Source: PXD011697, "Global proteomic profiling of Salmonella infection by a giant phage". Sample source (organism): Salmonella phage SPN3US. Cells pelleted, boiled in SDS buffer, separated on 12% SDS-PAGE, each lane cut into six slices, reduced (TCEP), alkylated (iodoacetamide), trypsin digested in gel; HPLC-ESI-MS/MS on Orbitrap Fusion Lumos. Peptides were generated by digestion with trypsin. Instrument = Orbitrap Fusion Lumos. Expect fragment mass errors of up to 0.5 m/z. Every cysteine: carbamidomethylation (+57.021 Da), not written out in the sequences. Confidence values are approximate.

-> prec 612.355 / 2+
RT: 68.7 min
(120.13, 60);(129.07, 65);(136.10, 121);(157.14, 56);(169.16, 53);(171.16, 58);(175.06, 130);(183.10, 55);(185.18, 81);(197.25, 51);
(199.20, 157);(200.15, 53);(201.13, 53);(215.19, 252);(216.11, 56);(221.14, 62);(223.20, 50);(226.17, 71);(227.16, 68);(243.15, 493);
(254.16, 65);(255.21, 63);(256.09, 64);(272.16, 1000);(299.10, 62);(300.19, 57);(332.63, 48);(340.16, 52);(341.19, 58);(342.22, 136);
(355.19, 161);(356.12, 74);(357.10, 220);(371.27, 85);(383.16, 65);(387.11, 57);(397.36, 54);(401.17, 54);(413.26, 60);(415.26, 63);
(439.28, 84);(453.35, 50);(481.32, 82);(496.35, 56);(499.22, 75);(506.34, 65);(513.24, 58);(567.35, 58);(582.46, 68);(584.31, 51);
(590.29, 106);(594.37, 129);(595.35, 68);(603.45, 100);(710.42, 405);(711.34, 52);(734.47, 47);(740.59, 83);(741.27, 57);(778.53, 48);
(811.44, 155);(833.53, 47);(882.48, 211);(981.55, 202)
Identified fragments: {"y(1)-H2O": 157.14, "y(1)": 175.06, "a(2)": 215.19, "b(2)": 243.15, "y(2)-H2O": 254.16, "y(2)": 272.16, "b(3)": 342.22, "y(3)": 387.11, "b(4)": 413.26, "b(5)-H2O": 496.35, "p-H2O 2+": 603.45, "y(6)": 710.42, "y(6) iso1": 711.34, "y(7)": 811.44, "y(8)": 882.48, "y(9)": 981.55}
First choice: IEVATPILDPR [0.99]
Calculated mass: 1222.6921 Da; Cleavages seen: 7 of 10; Measured neutral mass: 1222.695 Da; Residues the ladder does not order: I1-E2, P6-L8